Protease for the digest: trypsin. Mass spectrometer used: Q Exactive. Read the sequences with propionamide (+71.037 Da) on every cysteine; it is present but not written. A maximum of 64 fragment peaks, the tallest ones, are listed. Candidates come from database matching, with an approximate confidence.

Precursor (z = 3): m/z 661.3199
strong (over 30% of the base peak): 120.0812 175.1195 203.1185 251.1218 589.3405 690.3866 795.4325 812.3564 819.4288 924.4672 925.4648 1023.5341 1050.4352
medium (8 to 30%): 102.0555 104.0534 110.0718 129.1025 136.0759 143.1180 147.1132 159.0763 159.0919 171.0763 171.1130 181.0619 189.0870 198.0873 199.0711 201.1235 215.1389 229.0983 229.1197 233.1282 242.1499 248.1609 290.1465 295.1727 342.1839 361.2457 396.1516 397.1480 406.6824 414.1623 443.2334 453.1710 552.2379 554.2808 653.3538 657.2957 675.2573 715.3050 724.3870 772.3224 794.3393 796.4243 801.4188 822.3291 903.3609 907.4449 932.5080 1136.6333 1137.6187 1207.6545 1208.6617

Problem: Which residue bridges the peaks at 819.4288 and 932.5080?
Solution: Measured gap 113.0792 versus residue mass 113.0841: a match to leucine or isoleucine (L/I).

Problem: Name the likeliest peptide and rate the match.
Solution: FMDSHGFLDIETPMLTK
Estimated probability: 99%

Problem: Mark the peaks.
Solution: 120.0812 -> imm F, 589.3405 -> y5, 1050.4352 -> b9, 690.3866 -> y6, 819.4288 -> y7, 251.1218 -> a2, 248.1609 -> y2, 104.0534 -> imm M, 102.0555 -> imm E, 822.3291 -> b7, 110.0718 -> imm H, 361.2457 -> y3, 147.1132 -> y1, 801.4188 -> y7-18, 675.2573 -> b6, 129.1025 -> y1-18, 443.2334 -> internal-TPML, 342.1839 -> internal-PML, 397.1480 -> internal-DSHG, 295.1727 -> y5^2+, 932.5080 -> y8
Probable second peptide in the scan: ESGGTGLGLAIVEAAVNQHR (3+, m/z 660.35): 175.1195 -> y1, 554.2808 -> y4, 653.3538 -> y5, 724.3870 -> y6, 924.4672 -> y8, 1023.5341 -> y9, 1207.6545 -> y11